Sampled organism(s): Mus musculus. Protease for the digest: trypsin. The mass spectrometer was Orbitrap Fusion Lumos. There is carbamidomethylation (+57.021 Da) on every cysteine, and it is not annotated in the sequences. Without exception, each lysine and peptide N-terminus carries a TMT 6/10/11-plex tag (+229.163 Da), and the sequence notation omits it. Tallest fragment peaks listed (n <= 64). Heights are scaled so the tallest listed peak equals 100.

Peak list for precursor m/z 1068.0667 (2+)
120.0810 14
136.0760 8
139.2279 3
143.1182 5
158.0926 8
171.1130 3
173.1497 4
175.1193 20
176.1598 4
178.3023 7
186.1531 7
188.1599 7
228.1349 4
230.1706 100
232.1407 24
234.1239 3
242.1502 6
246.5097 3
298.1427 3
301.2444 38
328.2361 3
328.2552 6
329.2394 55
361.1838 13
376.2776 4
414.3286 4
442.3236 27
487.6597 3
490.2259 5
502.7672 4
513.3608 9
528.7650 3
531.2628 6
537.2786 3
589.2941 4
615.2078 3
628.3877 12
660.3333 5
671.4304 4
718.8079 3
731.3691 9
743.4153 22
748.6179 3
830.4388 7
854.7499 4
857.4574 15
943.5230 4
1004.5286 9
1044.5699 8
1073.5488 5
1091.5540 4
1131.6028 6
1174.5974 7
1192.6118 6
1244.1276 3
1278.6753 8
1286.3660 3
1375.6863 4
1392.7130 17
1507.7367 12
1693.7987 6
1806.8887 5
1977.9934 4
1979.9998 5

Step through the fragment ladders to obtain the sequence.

Charge 2+ and m/z 1068.0667 put the neutral mass of the precursor at 2134.119 Da.

y ladder as read from the C-terminus, with water plus a proton (19.018) as the base:
y1 175.1193: +156.1015 = R
y2 232.1407: +57.0214 = G
y3 361.1838: +129.0431 = E
y4 490.2259: +129.0421 = E
y5 589.2941: +99.0682 = V
y6 660.3333: +71.0392 = A
y7 731.3691: +71.0358 = A
y8 830.4388: +99.0697 = V
y9 943.5230: +113.0842 = L/I
y10 1044.5699: +101.0469 = T
y11 1131.6028: +87.0329 = S
y12 1278.6753: +147.0725 = F
y13 1392.7130: +114.0377 = N
y14 1507.7367: +115.0237 = D
y ion 1693.7987: +186.0620 = tentatively W, or A + D, or E + G, order unknown
y ion 1806.8887: +113.0900 = L/I
Delta mass, final y ion to intact peptide (MH+): 328.24 = V with the terminal +229.16

b series read N-terminus first; origin at a proton (1.007):
b1 329.2394: +328.2321 = V with the terminal +229.16
b2 442.3236: +113.0842 = L/I
b3 513.3608: +71.0372 = A
b4 628.3877: +115.0269 = D
b5 743.4153: +115.0276 = D
b6 857.4574: +114.0421 = N
b7 1004.5286: +147.0712 = F
b8 1091.5540: +87.0254 = S
b9 1192.6118: +101.0578 = T

The peptide that matches is VLADDNFSTIVAAVEEGR, with a calculated mass of 2134.111 Da. The mass differences alone cannot distinguish L from I.

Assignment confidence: 0.99
Fragment ions:
120.0810: Imm-F
143.1182: internal-VA-28
158.0926: y_1-17
171.1130: internal-VA
175.1193: y_1
230.1706: cleaved tag
232.1407: y_2
242.1502: internal-VAA
301.2444: a_1
329.2394: b_1
361.1838: y_3
414.3286: a_2
442.3236: b_2
490.2259: y_4
513.3608: b_3
589.2941: y_5
628.3877: b_4
660.3333: y_6
731.3691: y_7
743.4153: b_5
830.4388: y_8
857.4574: b_6
943.5230: y_9
1004.5286: b_7
1044.5699: y_10
1073.5488: b_8-18
1091.5540: b_8
1131.6028: y_11
1174.5974: b_9-18
1192.6118: b_9
1278.6753: y_12
1375.6863: y_13-17
1392.7130: y_13
1507.7367: y_14
1693.7987: y_16
1806.8887: y_17